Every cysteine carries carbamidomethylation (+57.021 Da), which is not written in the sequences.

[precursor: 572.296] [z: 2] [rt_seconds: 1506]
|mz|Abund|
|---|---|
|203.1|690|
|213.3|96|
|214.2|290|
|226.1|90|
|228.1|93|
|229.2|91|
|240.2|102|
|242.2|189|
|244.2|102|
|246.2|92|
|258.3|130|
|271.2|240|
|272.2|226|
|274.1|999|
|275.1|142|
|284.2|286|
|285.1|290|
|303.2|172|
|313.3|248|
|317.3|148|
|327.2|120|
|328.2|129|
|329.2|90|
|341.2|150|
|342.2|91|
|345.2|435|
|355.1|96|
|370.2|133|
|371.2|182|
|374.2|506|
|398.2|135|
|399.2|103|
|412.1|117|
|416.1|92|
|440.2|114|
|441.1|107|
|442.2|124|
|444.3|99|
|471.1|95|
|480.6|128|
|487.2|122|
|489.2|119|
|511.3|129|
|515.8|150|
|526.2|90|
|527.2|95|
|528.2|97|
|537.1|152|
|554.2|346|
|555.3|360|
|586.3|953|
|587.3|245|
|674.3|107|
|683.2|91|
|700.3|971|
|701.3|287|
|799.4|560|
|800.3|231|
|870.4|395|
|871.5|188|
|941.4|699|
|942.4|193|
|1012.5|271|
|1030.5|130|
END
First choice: MAAAVNPDAGVK (confident, 99%)
Formula: C48H82N14O16S | Theoretical neutral mass: 1142.5754 Da | Explained intensity: 60% | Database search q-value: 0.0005 | Protein: Phosphate-binding protein PstS (pstS, P46338) | Protein positions: 123-134 | Taxon: Bacillus subtilis | Observed mass: 1142.577 Da | Order not fixed by the main ion series: V11-K12
Peak assignments: 274.1: b3; 700.3: y7; 586.3: y6; 941.4: y10; 203.1: b2; 799.4: y8; 374.2: y4; 345.2: b4; 870.4: y9; 285.1: y3-H2O; 701.3: y7+i; 1012.5: y11; 587.3: y6+i; 800.3: y8+i; 942.4: y10+i; 871.5: y9+i; 303.2: y3; 327.2: b4-H2O; 489.2: y5; 444.3: b5; 228.1: y2-H2O; 246.2: y2; 416.1: a5; 683.2: y7-NH3

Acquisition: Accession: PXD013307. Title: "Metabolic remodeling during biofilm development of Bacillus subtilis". Material from Bacillus subtilis subsp. subtilis NCIB 3610 = ATCC 6051 = DSM 10 was analysed. The sample: strain: NCIB 3610; material: pellicle biofilm cells; time: 32 h. Protease for the digest: trypsin. Method used for fragmentation: HCD. Fragment m/z values are accurate only to about 0.5.